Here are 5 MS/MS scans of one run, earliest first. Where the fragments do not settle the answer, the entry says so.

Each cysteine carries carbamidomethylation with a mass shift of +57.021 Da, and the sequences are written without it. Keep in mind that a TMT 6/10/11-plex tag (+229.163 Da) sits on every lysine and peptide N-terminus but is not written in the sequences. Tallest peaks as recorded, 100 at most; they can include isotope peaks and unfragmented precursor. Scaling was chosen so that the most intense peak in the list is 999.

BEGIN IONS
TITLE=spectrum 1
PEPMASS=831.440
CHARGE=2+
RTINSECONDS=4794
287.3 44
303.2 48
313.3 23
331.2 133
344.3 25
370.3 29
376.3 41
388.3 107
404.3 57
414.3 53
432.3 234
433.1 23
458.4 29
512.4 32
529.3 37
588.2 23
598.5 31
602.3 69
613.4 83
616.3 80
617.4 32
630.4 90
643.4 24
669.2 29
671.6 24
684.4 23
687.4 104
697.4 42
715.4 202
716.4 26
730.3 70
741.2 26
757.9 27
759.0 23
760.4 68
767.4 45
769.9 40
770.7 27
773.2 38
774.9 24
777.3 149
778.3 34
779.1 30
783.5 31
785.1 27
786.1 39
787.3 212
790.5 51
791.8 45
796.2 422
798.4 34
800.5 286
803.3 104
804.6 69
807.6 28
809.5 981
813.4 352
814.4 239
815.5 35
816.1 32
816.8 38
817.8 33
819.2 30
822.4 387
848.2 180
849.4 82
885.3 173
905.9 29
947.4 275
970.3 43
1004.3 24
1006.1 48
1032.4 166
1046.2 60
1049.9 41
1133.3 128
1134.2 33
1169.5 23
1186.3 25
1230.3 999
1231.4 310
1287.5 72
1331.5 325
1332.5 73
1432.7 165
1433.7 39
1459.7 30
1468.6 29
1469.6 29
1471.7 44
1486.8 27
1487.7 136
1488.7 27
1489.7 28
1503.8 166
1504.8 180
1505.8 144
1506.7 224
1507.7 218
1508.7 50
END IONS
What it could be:
1. TTPSVVAFTAD[-18.0106]GER (confidence 0.60)
2. TTPSVVAFT[-18.0106]ADGER (confidence 0.15)
3. TTPSVVAFTADGE[-18.0106]R (confidence 0.05)
4. another sequence or form (confidence 0.20)
Same sequence; the site is what is uncertain.
Interpreted peaks, taking the likeliest candidate:
y12: 1230.3
p-18^2+: 822.4
y13: 1331.5
y12 M+1: 1231.4
y9: 947.4
b2: 432.3
b5: 715.4
y8: 848.2
b7: 885.3
b8: 1032.4
y7: 777.3
b13: 1487.7
b1: 331.2
a5: 687.4
y6: 630.4
y8 M+1: 849.4
b4: 616.3
y13 M+1: 1332.5
a2: 404.3
a1: 303.2
b5-18: 697.4
y7 M+1: 778.3
b4 M+1: 617.4
a13: 1459.7
b13-18: 1469.6
b13 M+1: 1488.7
b5 M+1: 716.4
a4: 588.2
b2 M+1: 433.1

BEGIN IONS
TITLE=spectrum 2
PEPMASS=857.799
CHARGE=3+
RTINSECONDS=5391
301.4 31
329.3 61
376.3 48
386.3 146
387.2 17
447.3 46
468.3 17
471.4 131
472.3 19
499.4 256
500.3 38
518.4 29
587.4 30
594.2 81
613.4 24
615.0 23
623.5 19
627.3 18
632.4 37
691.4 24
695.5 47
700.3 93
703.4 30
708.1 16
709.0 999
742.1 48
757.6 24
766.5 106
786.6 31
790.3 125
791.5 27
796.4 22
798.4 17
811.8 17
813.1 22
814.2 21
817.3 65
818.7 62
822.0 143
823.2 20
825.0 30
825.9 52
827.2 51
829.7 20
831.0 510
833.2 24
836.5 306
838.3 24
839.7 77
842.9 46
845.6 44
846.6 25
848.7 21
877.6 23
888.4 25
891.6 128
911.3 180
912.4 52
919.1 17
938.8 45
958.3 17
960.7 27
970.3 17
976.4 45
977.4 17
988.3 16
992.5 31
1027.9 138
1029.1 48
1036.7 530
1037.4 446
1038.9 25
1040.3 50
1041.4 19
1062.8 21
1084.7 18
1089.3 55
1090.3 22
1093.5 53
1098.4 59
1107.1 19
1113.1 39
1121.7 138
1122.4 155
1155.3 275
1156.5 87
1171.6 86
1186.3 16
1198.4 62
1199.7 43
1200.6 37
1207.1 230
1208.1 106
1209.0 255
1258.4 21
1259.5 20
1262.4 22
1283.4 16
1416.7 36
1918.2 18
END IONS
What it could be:
1. VGIPVTDEN[+0.9840]GNRLGESANAAK (confidence 0.98)
Interpreted peaks:
y12^2+: 709.0
y18^2+: 1036.7
y14^2+: 831.0
b9: 1155.3
b3: 499.4
b7: 911.3
y20^2+: 1122.4
b2: 386.3
y14-18^2+: 822.0
b18^2+ or y18-18^2+: 1027.9
a3: 471.4
b15^2+: 891.6
y6: 790.3
y13^2+: 766.5
y12-17^2+ or y12-18^2+: 700.3
b9 M+1: 1156.5
b1: 329.3
b20^2+: 1098.4
y19^2+: 1093.5
b7 M+1: 912.4
b8: 1040.3
y1: 376.3
b12^2+: 742.1
b5: 695.5
y2: 447.3
y16^2+: 938.8
y8: 976.4
y4: 632.4
y12: 1416.7
y5: 703.4
y3: 518.4
y15^2+: 888.4
b6: 796.4
b8 M+1: 1041.4
b2 M+1: 387.2
y8 M+1: 977.4

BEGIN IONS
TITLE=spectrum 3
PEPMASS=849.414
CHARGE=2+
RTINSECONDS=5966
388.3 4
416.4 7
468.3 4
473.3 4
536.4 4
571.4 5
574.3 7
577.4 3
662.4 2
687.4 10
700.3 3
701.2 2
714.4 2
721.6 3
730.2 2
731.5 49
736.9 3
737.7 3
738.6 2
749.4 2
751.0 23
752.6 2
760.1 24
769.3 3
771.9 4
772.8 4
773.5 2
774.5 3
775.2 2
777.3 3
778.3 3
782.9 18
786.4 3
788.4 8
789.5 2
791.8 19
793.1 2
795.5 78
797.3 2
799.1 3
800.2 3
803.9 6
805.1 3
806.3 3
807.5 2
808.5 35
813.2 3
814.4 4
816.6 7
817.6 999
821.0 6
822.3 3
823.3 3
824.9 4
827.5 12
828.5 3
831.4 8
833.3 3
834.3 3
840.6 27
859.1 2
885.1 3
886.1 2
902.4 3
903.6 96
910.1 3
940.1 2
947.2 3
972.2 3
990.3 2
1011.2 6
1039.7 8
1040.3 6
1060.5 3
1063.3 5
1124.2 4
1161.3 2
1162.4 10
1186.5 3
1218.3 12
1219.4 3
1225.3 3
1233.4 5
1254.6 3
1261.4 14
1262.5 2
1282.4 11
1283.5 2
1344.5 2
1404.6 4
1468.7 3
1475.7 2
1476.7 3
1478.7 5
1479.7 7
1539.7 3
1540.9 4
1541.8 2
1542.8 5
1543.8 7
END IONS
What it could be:
1. WGTLTDCVVM[+15.9949]RD (confidence 0.90)
Interpreted peaks:
b6: 903.6
y6: 795.5
p-18^2+: 840.6

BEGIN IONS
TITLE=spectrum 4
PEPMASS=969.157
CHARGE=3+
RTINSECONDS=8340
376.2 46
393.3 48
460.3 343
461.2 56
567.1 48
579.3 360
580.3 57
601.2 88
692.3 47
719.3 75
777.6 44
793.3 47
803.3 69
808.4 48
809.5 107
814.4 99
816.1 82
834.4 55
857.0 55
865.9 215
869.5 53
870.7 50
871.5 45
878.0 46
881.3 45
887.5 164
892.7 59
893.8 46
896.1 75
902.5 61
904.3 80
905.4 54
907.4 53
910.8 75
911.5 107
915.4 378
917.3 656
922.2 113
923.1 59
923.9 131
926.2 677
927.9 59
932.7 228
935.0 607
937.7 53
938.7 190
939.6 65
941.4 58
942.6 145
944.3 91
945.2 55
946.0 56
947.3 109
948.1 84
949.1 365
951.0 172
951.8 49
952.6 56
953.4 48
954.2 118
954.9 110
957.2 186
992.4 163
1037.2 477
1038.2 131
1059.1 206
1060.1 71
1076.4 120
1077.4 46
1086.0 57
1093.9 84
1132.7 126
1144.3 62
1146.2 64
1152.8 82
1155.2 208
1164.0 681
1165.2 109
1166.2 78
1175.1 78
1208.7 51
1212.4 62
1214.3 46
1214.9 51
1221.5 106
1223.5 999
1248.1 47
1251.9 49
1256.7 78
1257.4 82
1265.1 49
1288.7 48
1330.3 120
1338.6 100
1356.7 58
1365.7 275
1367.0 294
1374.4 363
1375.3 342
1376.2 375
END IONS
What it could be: no confident match

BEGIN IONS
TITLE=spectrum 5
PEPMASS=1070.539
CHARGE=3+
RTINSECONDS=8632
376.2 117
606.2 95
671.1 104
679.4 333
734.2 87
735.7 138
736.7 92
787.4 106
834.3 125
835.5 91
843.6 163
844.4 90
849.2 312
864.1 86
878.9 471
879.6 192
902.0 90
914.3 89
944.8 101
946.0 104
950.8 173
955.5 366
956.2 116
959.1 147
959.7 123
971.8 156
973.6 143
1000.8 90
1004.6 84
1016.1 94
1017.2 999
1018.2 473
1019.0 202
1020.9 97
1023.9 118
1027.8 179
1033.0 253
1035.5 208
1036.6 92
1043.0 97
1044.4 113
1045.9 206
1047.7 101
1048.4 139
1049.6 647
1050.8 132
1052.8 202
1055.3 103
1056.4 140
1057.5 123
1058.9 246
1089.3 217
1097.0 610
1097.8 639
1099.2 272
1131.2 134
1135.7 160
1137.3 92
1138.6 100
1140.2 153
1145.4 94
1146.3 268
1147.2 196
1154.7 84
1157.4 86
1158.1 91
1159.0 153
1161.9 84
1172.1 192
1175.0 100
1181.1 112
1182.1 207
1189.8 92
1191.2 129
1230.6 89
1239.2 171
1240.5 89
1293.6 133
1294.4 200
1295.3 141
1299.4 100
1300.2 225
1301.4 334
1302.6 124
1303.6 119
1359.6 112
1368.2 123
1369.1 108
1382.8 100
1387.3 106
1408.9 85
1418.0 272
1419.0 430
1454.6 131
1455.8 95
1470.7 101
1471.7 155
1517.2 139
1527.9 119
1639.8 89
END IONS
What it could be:
1. AYHEQLSVAEITNACFEPAN[+0.9840]QMVK (confidence 0.90)
2. AYHEQLSVAEITNACFEPANQ[+0.9840]MVK (confidence 0.05)
Same sequence; the site is what is uncertain.
Interpreted peaks, taking the likeliest candidate:
y7: 1017.2
b17^2+: 1097.0
y7 M+1: 1018.2
b14^2+: 878.9
b10^2+: 679.4
y5: 849.2
y8: 1146.3
y8 M+1: 1147.2
b15^2+: 959.1
b11^2+: 735.7
y9 or b21-18^2+: 1293.6
b22^2+: 1368.2
y1: 376.2
b19^2+: 1181.1
b11: 1470.7
y3: 606.2
b18^2+: 1145.4
y20^2+: 1240.5
y4: 734.2
b8: 1157.4

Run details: The sample was obtained from Homo sapiens. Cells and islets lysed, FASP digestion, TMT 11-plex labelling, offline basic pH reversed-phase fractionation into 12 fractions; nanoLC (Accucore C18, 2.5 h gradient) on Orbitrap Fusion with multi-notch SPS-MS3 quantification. Conditions of this sample: run type: fraction series; material: hiPSC-derived pancreatic endocrine cells and adult pancreatic islets (mixed in TMT pool); extract: basic pH reversed-phase peptide fraction. Digestion was done with trypsin. Recorded with CID fragmentation (instrument: Orbitrap Fusion). Fragment masses are of low resolution, good to about 0.5 m/z.